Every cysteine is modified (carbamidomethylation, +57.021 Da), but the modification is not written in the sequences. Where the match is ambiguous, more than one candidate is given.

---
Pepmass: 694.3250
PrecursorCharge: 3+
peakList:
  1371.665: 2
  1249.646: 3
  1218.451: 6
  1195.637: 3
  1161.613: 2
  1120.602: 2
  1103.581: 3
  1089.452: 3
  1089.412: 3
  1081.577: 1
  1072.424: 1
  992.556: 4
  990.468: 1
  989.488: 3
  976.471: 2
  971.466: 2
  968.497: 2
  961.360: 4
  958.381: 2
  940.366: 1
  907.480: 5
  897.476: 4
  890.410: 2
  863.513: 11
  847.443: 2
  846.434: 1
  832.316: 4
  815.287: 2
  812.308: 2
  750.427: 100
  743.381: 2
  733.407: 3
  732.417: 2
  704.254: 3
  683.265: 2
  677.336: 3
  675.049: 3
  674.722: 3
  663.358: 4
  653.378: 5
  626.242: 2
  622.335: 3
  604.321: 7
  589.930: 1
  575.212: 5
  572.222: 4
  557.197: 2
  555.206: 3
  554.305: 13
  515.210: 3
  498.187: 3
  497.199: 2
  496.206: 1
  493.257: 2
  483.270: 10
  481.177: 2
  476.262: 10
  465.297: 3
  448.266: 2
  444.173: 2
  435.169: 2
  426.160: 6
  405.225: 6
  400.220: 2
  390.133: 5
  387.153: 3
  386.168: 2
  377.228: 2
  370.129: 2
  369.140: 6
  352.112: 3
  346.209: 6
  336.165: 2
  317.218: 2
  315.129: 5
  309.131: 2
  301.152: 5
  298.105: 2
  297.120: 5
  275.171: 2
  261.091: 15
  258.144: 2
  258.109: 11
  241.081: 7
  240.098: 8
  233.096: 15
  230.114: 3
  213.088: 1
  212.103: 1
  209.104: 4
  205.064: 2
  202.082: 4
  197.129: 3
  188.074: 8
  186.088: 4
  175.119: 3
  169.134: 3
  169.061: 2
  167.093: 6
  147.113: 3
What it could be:
#1 MEEGQEQEQEIPVAHAQK (prob. 99%)
Mods: none | Chemical formula: C86H137N25O33S | Error: +0.0 ppm | Explained intensity: 67% | Cleavages seen: 15 of 17 | Protein: BTB domain-containing protein (SMACR_07310, A0A8S8ZHR1) | Residues: 461-478 | Protein's organism: Sordaria macrospora | Neutral mass: 2079.953 Da
Annotated peaks:
147.11 → y1
275.17 → y2
346.21 → y3
483.27 → y4
554.31 → y5
653.38 → y6
750.43 → y7
863.51 → y8
992.56 → y9
1120.60 → y10
1249.65 → y11
846.43 → y15(2+)
261.09 → b2
390.13 → b3
575.21 → b5
704.25 → b6
832.32 → b7
961.36 → b8
1089.41 → b9
1218.45 → b10
258.14 → y2-NH3
733.41 → y7-NH3
1103.58 → y10-NH3
557.20 → b5-H2O
815.29 → b7-NH3
233.10 → a2
169.13 → internal-PV-CO
186.09 → internal-GQ
197.13 → internal-PV
209.10 → internal-AH
230.11 → internal-QE-CO
240.10 → internal-QE-H2O
258.11 → internal-QE
297.12 → internal-EGQ-H2O
315.13 → internal-EGQ
369.14 → internal-EQE-H2O
386.17 → internal-QEQ
387.15 → internal-EQE
405.23 → internal-PVAH
444.17 → internal-EEGQ
476.26 → internal-PVAHA
515.21 → internal-QEQE
604.32 → internal-PVAHAQ

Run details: Organism: Sordaria macrospora. Conditions of this sample: material: mycelium; medium: Sordaria Westergaard's medium with 50 nM biotin and 40 mg/L arginine; time: 4 days growth; treatment: biotin boost 10 µM, 30 min; extract: biotin affinity purification (Strep-Tactin). For digestion, trypsin was used. Measured on Q Exactive HF. Fragment m/z values are singly charged equivalents where a charge could be assigned, and as recorded otherwise.